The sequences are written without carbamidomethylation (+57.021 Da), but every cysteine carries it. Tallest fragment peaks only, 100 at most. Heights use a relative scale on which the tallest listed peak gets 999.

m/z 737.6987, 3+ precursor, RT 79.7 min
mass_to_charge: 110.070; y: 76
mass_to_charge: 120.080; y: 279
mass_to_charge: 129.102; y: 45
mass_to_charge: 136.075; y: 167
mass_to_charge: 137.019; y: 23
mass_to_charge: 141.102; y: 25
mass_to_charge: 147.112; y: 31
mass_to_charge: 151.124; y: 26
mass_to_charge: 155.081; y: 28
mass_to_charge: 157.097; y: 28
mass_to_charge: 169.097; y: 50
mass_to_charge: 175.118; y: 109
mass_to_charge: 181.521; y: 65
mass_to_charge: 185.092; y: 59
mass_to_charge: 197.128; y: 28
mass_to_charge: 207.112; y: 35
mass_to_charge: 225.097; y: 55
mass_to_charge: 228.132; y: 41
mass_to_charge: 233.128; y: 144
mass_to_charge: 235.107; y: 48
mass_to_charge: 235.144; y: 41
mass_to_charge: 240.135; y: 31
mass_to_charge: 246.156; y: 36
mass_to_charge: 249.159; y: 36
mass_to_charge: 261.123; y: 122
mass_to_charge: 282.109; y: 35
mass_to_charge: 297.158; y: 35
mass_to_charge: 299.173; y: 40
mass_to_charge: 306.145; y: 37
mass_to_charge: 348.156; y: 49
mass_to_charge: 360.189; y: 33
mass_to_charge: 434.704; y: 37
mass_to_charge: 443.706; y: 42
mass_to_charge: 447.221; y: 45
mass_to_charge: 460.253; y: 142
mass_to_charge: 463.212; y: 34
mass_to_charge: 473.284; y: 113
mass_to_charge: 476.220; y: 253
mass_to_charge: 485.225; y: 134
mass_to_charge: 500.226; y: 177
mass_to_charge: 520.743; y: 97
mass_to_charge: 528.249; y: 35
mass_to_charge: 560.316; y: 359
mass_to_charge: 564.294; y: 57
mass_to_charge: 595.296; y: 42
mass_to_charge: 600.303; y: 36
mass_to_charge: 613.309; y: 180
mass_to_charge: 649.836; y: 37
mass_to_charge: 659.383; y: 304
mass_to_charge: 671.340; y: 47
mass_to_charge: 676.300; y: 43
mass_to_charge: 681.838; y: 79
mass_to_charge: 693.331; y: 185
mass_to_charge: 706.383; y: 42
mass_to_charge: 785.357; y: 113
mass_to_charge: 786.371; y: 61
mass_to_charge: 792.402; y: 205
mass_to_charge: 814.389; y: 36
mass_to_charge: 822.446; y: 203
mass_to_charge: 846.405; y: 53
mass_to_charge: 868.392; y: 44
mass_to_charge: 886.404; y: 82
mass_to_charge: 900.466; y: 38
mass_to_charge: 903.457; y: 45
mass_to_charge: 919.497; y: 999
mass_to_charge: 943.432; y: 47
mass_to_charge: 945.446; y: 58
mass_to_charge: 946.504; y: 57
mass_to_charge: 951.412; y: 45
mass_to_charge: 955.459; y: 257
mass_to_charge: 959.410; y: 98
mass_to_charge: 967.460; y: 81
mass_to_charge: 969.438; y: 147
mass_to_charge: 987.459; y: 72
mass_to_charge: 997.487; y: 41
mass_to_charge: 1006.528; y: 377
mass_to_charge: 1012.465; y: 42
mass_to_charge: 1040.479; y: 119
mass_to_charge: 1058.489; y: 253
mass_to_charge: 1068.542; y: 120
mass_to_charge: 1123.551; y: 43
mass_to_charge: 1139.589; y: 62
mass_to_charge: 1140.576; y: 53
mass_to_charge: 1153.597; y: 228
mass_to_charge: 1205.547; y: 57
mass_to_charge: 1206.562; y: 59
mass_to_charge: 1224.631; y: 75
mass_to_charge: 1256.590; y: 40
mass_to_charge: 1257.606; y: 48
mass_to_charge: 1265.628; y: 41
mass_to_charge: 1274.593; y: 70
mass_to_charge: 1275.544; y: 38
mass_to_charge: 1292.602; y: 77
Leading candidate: HSFQIGDTTAFSPYVSGGIAR 0.99
Calculated monoisotopic mass: 2210.0756 Da
Error: -0.6 ppm
Bond coverage: 15 of 20
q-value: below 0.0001
Protein: E1 ubiquitin-activating enzyme (TGME49_290290, S8G8F6)
Location: 241-261
Protein's organism: Toxoplasma gondii
Order not fixed by the main ion series: H1-S2, F3-Q4, G6-D7, G17-I19
Assignments: 110.070 imm H | 120.080 imm F | 136.075 imm Y | 157.097 internal-SP-CO | 175.118 y1+ | 185.092 internal-SP | 207.112 internal-SF-CO | 225.097 b2+ | 228.132 internal-GGI | 233.128 internal-PY-CO | 235.107 internal-SF | 246.156 y2+ | 261.123 internal-PY | 299.173 internal-QIG | 306.145 internal-AFS | 348.156 internal-SPY | 360.189 internal-PYV | 434.704 b8-H2O++ | 443.706 b8++ | 447.221 internal-SPYV | 460.253 y9++ | 473.284 y5+ | 485.225 b9-H2O++ | 500.226 b4+ | 520.743 b10-H2O++ | 560.316 y6+ | 595.296 b5-H2O+ | 613.309 b5+ | 659.383 y7+ | 785.357 b7+ | 822.446 y8+ | 868.392 b8-H2O+ | 886.404 b8+ | 919.497 y9+ | 969.438 b9-H2O+ | 987.459 b9+ | 1006.528 y10+ | 1040.479 b10-H2O+ | 1058.489 b10+ | 1153.597 y11+ | 1205.547 b11+ | 1224.631 y12+ | 1274.593 b12-H2O+ | 1292.602 b12+

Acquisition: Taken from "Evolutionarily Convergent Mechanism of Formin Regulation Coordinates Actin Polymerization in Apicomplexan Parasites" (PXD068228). The sample derives from Toxoplasma gondii ME49. Sample conditions: strain: ME49; extract: in-gel tryptic digest. Enzyme used for proteolysis: trypsin. Spectra were acquired on Orbitrap Eclipse.